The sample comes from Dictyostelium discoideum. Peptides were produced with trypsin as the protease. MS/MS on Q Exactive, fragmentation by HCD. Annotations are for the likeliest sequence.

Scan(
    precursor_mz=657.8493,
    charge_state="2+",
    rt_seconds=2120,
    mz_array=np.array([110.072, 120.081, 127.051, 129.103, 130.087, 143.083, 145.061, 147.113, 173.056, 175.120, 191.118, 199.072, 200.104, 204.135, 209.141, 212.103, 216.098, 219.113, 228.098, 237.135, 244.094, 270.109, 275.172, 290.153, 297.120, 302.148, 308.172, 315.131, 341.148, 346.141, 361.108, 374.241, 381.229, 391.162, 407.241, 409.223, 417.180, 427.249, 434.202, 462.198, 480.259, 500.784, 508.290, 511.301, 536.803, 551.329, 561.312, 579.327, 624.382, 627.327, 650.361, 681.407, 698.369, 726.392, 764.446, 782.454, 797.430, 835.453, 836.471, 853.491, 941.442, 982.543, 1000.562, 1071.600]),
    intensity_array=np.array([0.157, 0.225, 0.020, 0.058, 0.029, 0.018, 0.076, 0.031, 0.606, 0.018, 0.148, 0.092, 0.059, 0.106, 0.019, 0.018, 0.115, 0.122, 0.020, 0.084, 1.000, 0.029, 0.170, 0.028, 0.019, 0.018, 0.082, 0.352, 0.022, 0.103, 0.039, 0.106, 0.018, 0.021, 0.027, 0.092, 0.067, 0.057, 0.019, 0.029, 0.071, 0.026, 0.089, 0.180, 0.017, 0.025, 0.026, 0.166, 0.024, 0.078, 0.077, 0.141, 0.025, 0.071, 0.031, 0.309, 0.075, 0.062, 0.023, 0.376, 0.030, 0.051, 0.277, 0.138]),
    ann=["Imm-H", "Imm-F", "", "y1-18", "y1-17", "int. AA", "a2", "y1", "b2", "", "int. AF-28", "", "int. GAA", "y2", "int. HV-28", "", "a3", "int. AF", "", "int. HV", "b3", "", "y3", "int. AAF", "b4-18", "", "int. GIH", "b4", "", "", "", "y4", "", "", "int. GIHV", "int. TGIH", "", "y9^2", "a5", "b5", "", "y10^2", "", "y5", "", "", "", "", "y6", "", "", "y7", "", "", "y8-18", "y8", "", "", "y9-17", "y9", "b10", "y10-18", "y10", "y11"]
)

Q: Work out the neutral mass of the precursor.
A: 1313.684 Da, found by subtracting 1.00728 from the m/z and multiplying the difference by 2.

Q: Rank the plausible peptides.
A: DGAAFATGIHVAGK, probability 99%

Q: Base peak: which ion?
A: m/z 244.094 is due to b3, that is, the first 3 residues (DGA), charge 1+.

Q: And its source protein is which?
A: Profilin-2 (proB, P26200), residues 51 to 64.

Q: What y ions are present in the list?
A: y1, y2, y3, y4, y5, y6, y7, y8, y9, y10 and y11.